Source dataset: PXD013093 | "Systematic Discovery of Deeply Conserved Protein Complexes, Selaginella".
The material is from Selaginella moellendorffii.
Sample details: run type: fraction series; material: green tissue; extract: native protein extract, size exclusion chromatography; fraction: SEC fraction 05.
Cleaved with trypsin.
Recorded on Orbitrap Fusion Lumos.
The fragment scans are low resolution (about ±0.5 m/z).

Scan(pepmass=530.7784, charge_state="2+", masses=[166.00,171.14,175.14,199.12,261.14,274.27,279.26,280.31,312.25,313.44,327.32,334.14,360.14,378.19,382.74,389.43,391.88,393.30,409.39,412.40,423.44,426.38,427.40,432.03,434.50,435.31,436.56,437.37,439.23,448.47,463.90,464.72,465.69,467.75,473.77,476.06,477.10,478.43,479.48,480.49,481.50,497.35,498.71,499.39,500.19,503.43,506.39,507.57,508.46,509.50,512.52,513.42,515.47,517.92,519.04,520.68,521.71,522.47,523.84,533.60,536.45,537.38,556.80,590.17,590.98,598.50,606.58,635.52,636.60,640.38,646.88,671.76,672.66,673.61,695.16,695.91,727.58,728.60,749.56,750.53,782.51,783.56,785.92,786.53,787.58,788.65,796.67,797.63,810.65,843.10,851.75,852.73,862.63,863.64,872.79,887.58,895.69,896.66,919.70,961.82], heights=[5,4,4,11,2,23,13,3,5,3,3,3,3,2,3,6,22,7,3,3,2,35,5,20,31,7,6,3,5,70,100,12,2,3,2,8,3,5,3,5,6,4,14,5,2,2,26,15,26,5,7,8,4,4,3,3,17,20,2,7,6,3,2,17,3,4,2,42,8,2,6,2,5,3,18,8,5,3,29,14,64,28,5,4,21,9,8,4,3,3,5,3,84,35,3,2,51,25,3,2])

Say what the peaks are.
279.26: y2
391.88: b7 2+
423.44: b4
426.38: y3
427.40: y3 iso1
448.47: b8 2+
508.46: a5
536.45: b5
537.38: b5 iso1
635.52: b6
636.60: b6 iso1
782.51: b7
783.56: b7 iso1
810.65: y7
895.69: b8
896.66: b8 iso1

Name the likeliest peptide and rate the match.
- IHDGIVM[Oxidation]IF | near certain

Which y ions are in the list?
y2, y3 and y7.

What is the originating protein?
V-type proton ATPase subunit (SELMODRAFT_176203, D8RLD7), residues 343 to 351.